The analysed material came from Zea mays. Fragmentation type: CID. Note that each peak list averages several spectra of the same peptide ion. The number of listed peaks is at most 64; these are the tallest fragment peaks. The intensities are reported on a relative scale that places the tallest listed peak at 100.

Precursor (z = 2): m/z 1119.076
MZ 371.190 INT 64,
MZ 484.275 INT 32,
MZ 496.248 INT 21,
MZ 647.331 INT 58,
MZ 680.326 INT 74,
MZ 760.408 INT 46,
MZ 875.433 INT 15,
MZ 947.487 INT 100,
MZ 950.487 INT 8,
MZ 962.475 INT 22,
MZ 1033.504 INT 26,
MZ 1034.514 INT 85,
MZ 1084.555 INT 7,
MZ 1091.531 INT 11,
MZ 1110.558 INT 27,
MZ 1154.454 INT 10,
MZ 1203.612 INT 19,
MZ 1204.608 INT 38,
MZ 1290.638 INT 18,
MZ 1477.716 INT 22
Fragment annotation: b3 371.190; b4 484.275; y4 496.248; b5 647.331; y6 680.326; b6 760.408; b7 875.433; y9 947.487; b8 962.475; b9 1033.504; y10 1034.514; precursor-NH3++ 1110.558; b11 1203.612; y12 1204.608; b12 1290.638; y15 1477.716
Putative IDs:
* LEQLYIDSAGLSGPLPSSFSR (0.99)
Theoretical neutral mass: 2236.1376 Da | Explained intensity: 95% | Stretches of unproven order: L1-Q3, G10-L11, G13-L15, P16-S17, S18-R21